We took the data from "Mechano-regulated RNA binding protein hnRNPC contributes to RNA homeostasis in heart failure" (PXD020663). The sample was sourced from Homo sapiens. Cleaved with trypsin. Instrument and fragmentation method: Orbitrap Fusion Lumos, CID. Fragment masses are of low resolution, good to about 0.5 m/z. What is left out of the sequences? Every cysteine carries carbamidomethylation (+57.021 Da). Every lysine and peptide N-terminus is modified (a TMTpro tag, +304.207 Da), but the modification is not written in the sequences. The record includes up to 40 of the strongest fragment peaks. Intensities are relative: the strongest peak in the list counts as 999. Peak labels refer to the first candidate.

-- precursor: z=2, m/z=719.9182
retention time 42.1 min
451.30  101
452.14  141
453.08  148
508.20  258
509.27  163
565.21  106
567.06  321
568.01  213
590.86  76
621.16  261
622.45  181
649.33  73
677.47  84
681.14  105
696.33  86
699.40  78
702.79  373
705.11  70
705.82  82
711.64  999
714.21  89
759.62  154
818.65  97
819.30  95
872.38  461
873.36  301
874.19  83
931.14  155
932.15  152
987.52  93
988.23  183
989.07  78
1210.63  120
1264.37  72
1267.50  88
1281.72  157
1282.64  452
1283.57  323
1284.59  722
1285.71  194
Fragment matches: y1 +K (451.30), y2 +G (508.20), y3 +L (621.16), y5 +NH (872.38), y6 +D (987.52), b1 +F (452.14), b2 +D (567.06), b3 +N (681.14), b5 +HL (931.14), b6 +G (988.23), parent-NH3++ (711.64), y5 iso1 (873.36), b6 iso1 (989.07)
Candidate: FDNHLGK
Estimated probability: 98%
Modifications: only the fixed ones
Calculated monoisotopic mass: 1437.8225 Da
Precursor mass error: -0.5 ppm
Backbone bonds with an ion: 6 of 6
Protein's organism: Homo sapiens
Neutral mass: 1437.822 Da
Termini: one end was not made by the enzyme
Residues whose order the peaks leave open: none